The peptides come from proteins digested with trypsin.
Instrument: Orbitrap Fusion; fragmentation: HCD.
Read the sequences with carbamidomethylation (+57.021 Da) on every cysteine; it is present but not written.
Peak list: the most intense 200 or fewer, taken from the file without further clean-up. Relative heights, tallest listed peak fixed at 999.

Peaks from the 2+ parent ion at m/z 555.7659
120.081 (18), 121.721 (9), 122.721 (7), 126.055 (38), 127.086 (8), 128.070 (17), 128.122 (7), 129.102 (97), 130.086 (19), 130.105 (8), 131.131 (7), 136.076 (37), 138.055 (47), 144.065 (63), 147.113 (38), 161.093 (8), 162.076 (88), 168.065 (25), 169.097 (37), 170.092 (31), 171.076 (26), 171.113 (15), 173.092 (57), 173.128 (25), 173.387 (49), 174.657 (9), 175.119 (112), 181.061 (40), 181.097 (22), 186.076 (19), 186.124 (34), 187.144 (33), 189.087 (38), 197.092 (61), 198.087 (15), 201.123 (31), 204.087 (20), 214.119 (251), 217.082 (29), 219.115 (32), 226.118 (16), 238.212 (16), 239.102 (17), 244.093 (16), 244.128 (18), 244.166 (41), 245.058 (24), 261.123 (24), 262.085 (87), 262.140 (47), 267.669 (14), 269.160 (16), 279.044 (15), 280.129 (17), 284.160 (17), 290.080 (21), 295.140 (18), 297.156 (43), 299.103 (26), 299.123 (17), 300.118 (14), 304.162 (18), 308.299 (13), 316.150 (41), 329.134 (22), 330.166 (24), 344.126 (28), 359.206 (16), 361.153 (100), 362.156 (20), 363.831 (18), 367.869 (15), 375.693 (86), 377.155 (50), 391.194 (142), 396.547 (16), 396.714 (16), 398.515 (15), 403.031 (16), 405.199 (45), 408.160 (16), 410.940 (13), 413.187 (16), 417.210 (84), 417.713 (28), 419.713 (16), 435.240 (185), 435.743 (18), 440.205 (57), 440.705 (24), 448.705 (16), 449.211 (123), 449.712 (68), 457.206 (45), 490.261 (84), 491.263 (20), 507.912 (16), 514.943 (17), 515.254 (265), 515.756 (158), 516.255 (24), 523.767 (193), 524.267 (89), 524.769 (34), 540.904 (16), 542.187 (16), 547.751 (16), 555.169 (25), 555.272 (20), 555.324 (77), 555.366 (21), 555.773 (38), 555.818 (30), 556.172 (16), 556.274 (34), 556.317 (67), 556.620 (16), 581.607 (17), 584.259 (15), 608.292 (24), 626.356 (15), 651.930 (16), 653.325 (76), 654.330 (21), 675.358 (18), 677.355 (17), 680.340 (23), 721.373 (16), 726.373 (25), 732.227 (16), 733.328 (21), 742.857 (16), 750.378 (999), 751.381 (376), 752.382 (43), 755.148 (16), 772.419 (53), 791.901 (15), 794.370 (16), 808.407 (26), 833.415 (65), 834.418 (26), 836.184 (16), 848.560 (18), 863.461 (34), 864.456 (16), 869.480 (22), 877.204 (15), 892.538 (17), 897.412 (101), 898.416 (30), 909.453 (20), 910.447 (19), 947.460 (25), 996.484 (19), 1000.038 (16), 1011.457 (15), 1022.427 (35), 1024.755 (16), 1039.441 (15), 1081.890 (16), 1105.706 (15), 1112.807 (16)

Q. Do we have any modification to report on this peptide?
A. Yes, namely oxidation on M3.

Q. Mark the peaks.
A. y1 +R = 175.12; y2 +E = 304.16; y3 +S = 391.19; y4 +V = 490.26; y5 +Y = 653.33; y6 +P = 750.38; y6^2+ = 375.69; y7 +M[Oxidation] = 897.41; y7^2+ = 449.21; y8 +N = 1011.46; b2 +VN = 214.12; b3 +M[Oxidation] = 361.15; y7-64 = 833.42; y7-64^2+ = 417.21; y7-18^2+ = 440.21; y8-64 = 947.46; b2-17 = 197.09; b3-64 = 297.16; b3-17 = 344.13; a2 = 186.12; prec-64^2+ = 523.77; SE-28 internal = 189.09; SE internal = 217.08; PY internal = 261.12; NM[Oxidation] internal = 262.09; VSE internal = 316.15; M[Oxidation]PY internal = 408.16; imm Y = 136.08; b3 isotope = 362.16; y7-64^2+ isotope = 417.71; y7-18^2+ isotope = 440.71; y7^2+ isotope = 449.71; y4 isotope = 491.26; prec-64^2+ isotope = 524.27; prec-64^2+ 2nd isotope = 524.77; y5 isotope = 654.33; y6 isotope = 751.38; y6 2nd isotope = 752.38; y7-64 isotope = 834.42; y7 isotope = 898.42

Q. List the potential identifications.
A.
1. VNM[Oxidation]PYVSER (confidence 99%)

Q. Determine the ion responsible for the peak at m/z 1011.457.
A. The signal at m/z 1011.457 corresponds to y8, namely the last 8 residues (NMPYVSER), charge 1+.

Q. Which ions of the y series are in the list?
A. y1, y2, y3, y4, y5, y6, y7 and y8.